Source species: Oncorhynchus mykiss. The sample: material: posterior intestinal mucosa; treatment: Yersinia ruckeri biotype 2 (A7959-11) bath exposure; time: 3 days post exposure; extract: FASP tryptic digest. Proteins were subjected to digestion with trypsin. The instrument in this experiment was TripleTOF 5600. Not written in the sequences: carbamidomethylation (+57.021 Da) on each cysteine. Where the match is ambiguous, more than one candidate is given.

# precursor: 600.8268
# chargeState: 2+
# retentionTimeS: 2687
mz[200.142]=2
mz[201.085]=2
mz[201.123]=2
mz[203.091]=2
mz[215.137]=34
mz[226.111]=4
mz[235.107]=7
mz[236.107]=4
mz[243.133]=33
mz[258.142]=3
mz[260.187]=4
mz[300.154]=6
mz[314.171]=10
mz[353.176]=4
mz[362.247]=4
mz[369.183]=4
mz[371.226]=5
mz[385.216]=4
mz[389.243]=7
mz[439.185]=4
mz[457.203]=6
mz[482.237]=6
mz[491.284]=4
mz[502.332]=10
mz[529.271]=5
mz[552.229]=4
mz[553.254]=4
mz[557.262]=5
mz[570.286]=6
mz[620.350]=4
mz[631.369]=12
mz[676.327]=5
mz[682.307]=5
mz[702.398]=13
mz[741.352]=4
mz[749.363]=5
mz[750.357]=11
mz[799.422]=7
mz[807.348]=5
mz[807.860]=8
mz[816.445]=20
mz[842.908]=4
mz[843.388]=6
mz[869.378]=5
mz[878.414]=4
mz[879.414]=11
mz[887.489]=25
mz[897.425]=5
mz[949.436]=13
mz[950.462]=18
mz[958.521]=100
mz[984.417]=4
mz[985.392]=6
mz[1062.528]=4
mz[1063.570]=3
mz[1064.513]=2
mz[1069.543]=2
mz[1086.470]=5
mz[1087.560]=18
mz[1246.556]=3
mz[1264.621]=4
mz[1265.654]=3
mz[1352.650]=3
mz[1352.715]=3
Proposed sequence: LEAANAELELK (prob. 99%)
Mods: none | Chemical formula: C52H89N13O19 | Calculated mass: 1199.6398 Da | Explained intensity: 59% | Bonds covered: 8 of 10 | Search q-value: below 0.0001 | Stretches of unproven order: E9-K11
What each peak is: 389.24 -> y3 +ELK; 502.33 -> y4 +L; 631.37 -> y5 +E; 702.40 -> y6 +A; 816.45 -> y7 +N; 887.49 -> y8 +A; 958.52 -> y9 +A; 1087.56 -> y10 +E; 243.13 -> b2 +LE; 314.17 -> b3 +A; 385.22 -> b4 +A; 570.29 -> b6 +NA; 371.23 -> y3-H2O; 799.42 -> y7-NH3; 1069.54 -> y10-H2O; 553.25 -> b6-NH3; 682.31 -> b7-NH3; 215.14 -> a2; 201.09 -> int EA